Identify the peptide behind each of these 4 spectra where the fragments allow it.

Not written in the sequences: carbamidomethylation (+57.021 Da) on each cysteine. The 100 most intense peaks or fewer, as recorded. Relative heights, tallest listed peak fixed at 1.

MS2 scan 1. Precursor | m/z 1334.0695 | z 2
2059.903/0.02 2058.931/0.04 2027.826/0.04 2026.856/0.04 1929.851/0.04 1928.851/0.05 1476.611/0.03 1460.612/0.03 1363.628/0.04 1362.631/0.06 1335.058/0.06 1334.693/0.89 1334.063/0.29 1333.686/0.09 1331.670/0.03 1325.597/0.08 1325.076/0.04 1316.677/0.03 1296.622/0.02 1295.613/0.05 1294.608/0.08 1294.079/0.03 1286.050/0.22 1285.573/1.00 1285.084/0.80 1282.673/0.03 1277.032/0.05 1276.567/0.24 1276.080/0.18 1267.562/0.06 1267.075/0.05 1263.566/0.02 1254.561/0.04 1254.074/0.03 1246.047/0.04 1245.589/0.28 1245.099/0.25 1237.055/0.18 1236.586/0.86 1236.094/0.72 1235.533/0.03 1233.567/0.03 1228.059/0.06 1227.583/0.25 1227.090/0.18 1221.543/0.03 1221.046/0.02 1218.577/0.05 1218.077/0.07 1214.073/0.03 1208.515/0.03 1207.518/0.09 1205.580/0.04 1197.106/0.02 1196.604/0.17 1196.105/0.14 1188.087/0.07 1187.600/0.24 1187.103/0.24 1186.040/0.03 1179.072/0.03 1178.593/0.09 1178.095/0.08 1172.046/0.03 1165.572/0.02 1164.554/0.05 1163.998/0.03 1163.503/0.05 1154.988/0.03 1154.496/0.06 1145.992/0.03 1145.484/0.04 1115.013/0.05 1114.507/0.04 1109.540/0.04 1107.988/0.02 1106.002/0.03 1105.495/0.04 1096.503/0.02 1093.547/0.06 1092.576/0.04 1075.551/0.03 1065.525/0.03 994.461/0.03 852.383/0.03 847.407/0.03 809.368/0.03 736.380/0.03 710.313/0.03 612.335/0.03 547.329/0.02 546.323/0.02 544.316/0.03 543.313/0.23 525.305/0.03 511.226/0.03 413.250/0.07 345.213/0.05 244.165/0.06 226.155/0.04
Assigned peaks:
- y2, 244.165
- y3, 345.213
- y5, 543.313
- y6, 710.313
- y8, 852.383
- y11, 1207.518
- y18, 2059.903
- b4, 511.226
- b6, 736.380
- b8, 994.461
- b9, 1093.547
- b10, 1164.554
- b12, 1460.612
- y2-H2O, 226.155
- y5-H2O, 525.305
- y6-H3PO4, 612.335
- y11-H3PO4, 1109.540
- y14-H3PO4, 1476.611
- y19-H3PO4, 2058.931
- y22-H3PO4++, 1221.046
- b4-H3PO4, 413.250
- b7-H2O, 847.407
- b11-H3PO4, 1233.567
- b12-H3PO4, 1362.631
- b18-H3PO4, 2026.856
- b21-H3PO4++, 1163.503
- a9, 1065.525
- precursor-H3PO4++, 1285.084
- precursor-H2O++, 1325.076
- precursor++, 1334.063
- y5 isotope, 544.316
- b21-H3PO4++ isotope, 1163.998
- b10 isotope, 1165.572
- y11 isotope, 1208.515
- y22-H3PO4++ isotope, 1221.543
- precursor-H3PO4++ isotope, 1285.573
- precursor-H2O++ isotope, 1325.597
- b12-H3PO4 isotope, 1363.628
- b18-H3PO4 isotope, 2027.826
Top hit: KKSS(ph)PKEEVAS(ph)EPEEAAS(ph)PTTPK
P(correct): 90%
Could also be: KKS(ph)SPKEEVAS(ph)EPEEAAS(ph)PTTPK (prob. 10%)
The fragments leave the site open.
Mass error: +2.9 ppm; Cleavages seen: 12 of 22; From protein: Nucleolar protein 56 (Nop56, Q9D6Z1); Residues: 526-548

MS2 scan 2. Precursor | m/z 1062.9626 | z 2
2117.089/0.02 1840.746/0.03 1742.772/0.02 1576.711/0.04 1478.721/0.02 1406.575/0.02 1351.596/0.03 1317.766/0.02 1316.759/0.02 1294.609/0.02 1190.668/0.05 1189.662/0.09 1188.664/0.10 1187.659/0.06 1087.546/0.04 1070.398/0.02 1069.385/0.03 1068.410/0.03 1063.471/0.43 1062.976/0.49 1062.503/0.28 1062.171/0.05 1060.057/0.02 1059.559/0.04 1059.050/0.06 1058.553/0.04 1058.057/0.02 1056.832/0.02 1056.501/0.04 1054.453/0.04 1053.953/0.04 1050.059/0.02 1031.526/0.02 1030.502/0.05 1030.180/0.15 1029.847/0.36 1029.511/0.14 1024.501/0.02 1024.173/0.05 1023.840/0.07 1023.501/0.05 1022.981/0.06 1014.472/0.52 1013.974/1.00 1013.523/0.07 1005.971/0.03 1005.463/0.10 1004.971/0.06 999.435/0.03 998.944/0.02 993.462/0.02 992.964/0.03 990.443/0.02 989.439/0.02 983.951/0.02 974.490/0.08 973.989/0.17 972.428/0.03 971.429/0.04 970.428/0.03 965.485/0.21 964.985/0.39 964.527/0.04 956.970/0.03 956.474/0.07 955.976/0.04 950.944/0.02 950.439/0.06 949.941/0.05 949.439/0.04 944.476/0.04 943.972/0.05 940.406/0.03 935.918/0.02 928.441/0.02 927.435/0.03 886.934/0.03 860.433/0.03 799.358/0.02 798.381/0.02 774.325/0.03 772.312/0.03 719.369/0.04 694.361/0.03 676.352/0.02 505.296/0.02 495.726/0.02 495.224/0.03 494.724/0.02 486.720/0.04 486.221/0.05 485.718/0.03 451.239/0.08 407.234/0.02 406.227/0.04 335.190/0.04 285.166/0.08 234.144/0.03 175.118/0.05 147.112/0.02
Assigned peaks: nothing assigned
Top hit: no reliable match

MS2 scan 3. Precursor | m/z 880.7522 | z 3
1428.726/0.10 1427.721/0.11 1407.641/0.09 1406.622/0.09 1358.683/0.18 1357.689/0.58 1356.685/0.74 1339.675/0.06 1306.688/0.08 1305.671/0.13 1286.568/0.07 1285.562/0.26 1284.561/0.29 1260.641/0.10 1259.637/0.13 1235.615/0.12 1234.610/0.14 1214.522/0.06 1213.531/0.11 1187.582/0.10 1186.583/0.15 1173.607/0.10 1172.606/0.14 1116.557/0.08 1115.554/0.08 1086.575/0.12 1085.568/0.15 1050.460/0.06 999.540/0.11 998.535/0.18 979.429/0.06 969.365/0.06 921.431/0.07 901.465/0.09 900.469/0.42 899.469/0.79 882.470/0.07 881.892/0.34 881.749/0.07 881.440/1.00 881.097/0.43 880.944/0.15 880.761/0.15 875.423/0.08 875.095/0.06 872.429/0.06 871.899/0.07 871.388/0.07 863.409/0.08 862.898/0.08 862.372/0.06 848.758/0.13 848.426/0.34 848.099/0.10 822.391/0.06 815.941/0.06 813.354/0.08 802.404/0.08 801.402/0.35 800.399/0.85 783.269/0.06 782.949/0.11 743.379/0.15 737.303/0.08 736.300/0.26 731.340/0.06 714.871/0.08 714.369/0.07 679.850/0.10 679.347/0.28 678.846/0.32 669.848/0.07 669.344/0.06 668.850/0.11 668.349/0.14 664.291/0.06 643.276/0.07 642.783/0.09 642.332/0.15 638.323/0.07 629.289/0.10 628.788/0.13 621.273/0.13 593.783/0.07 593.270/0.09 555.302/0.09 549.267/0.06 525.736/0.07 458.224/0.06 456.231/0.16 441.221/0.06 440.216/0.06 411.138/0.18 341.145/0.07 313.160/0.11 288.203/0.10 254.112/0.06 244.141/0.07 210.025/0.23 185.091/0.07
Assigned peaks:
- y4, 456.231
- y5, 555.302
- y6, 642.332
- y7, 743.379
- y8, 800.399
- y9, 899.469
- y10, 998.535
- y11, 1085.568
- y12, 1172.606
- y13, 1259.637
- y14, 1356.685
- y14++, 678.846
- y15, 1427.721
- y15++, 714.369
- y22++, 1115.554
- b2, 244.141
- b3, 411.138
- b5, 621.273
- b6, 736.300
- b8, 979.429
- b9, 1050.460
- b9++, 525.736
- b10, 1213.531
- b11, 1284.561
- b11++, 642.783
- b16++, 871.388
- y14-NH3, 1339.675
- b3-H3PO4, 313.160
- b6-H3PO4, 638.323
- b8-H3PO4++, 441.221
- b11-H3PO4, 1186.583
- b15-NH3++, 813.354
- b16-H3PO4++, 822.391
- precursor-H3PO4+++, 848.099
- precursor+++, 880.761
- PS internal, 185.091
- PSSSV internal, 458.224
- b11++ isotope, 643.276
- y14++ isotope, 679.347
- y14++ 2nd isotope, 679.850
- y15++ isotope, 714.871
- b6 isotope, 737.303
- y8 isotope, 801.402
- y8 2nd isotope, 802.404
- b16++ isotope, 871.899
- precursor+++ isotope, 881.097
- precursor+++ 2nd isotope, 881.440
- y9 isotope, 900.469
- y9 2nd isotope, 901.465
- y10 isotope, 999.540
- y11 isotope, 1086.575
- y12 isotope, 1173.607
- b11-H3PO4 isotope, 1187.582
- b10 isotope, 1214.522
- y13 isotope, 1260.641
- b11 isotope, 1285.562
- b11 2nd isotope, 1286.568
- y14 isotope, 1357.689
- y14 2nd isotope, 1358.683
- y15 isotope, 1428.726
Top hit: SRS(ph)PLDKDAYAPSSSVVGTSVGSHR
P(correct): 98%
Mass error: +0.3 ppm; Cleavages seen: 18 of 24; From protein: RNA-binding protein 15 (Rbm15, Q0VBL3); Residues: 256-280

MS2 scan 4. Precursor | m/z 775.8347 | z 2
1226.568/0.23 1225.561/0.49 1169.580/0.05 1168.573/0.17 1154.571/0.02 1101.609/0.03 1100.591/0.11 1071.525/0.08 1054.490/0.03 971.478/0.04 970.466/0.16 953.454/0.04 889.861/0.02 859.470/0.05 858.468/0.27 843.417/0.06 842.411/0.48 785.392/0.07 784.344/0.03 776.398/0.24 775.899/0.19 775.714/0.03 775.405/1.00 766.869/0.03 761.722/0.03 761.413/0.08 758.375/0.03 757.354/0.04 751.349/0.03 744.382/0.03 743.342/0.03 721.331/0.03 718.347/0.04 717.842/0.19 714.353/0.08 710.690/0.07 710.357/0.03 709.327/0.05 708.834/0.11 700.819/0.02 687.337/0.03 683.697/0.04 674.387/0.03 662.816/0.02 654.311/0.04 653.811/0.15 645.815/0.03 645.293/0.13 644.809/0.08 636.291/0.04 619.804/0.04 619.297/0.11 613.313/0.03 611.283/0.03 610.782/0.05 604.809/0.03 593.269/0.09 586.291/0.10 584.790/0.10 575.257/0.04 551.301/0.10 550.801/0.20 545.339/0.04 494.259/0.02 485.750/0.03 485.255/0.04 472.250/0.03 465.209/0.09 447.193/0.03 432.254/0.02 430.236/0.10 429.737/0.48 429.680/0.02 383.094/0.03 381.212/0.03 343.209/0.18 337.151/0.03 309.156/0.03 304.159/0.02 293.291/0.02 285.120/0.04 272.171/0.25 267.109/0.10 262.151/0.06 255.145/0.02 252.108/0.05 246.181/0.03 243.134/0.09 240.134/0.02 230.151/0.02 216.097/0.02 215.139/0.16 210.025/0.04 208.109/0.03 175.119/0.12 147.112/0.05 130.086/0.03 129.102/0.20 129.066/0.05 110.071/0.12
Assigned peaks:
- y1, 175.119
- y2, 272.171
- y3, 343.209
- y4, 472.250
- y5, 586.291
- y6, 714.353
- y7, 785.392
- y8, 842.411
- y9, 970.466
- y10, 1071.525
- y11, 1168.573
- y11++, 584.790
- b2, 129.066
- b3, 216.097
- b4, 383.094
- y2-NH3, 255.145
- y9-NH3, 953.454
- y10-NH3, 1054.490
- y12-H3PO4++, 619.297
- y13-H3PO4++, 662.816
- b4-H3PO4, 285.120
- y12-H3PO4++ isotope, 619.804
- y8 isotope, 843.417
- y9 isotope, 971.478
- y11 isotope, 1169.580
Top hit: AGSS(ph)PTQGAQNEAPR
P(correct): 98%
Mass error: +1.7 ppm; Cleavages seen: 13 of 14; From protein: Transcription factor 20 (Tcf20, Q9EPQ8); Residues: 585-599

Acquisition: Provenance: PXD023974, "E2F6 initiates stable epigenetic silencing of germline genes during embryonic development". Sampled organism(s): Mus musculus. Spectrometer: Q Exactive Plus.